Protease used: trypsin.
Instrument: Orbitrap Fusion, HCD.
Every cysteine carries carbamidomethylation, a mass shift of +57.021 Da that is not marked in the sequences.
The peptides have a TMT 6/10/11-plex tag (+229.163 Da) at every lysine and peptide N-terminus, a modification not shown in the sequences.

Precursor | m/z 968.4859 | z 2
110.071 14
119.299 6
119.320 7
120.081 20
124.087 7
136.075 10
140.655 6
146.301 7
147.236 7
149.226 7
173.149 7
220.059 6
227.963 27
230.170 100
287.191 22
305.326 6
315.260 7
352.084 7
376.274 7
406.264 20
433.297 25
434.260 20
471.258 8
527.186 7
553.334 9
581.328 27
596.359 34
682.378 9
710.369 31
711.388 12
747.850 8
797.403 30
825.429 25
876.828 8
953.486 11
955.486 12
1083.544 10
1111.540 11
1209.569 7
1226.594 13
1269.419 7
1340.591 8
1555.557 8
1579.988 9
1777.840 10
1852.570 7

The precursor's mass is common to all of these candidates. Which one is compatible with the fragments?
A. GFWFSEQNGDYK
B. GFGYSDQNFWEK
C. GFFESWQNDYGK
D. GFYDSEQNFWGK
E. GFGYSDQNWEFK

Which one? C, GFFESWQNDYGK.

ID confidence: 0.99
Peak labels:
230.170  intact tag
596.359  y3
710.369  b4
797.403  b5
581.328  b3
825.429  y5
433.297  y2
287.191  b1
120.081  imm. F
434.260  b2
406.264  a2
1226.594  y8
711.388  y4
1111.540  b7
953.486  y6
136.075  imm. Y
1083.544  a7
682.378  a4
553.334  a3
1209.569  y8-NH3
376.274  y1